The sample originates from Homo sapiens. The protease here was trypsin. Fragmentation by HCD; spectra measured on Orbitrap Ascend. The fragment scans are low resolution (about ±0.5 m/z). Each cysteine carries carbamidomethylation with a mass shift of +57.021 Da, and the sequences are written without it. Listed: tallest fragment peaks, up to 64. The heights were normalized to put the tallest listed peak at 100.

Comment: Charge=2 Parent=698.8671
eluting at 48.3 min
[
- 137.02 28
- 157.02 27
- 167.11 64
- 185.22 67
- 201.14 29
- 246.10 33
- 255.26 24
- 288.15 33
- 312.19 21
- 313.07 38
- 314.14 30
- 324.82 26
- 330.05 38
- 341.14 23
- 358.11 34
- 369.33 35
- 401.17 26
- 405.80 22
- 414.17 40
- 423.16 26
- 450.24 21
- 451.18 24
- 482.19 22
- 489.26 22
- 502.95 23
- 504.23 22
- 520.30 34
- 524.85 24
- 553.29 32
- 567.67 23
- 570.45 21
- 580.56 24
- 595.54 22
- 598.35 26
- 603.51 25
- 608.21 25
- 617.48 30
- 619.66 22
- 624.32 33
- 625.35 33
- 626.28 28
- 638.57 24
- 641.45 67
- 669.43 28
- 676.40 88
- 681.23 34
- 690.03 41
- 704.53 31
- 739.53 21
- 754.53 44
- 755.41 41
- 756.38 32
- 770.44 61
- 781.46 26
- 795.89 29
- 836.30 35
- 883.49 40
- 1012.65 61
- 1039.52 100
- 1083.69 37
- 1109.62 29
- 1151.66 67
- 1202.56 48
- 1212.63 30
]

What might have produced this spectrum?
IAEAEIENLTGAR[+10.0083]
Conf.: 99%

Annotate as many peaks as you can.
641.45	y6
185.22	y1 or b2
167.11	y1-H2O or b2-H2O
770.44	y7
1012.65	y9
690.03	parent-H2O++
414.17	y4
883.49	y8
1083.69	y10
1212.63	y11

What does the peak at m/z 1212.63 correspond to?
The ion y11 gives the peak at m/z 1212.63; it corresponds to the last 11 residues (EAEIENLTGAR), charge 1+.

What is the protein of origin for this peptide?
Deubiquitinase OTUD6B (OTUD6B, Q8N6M0), residues 119 to 131.

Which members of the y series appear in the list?
y4, y6, y7, y8, y9, y10 and y11.

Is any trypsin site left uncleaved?
There are none.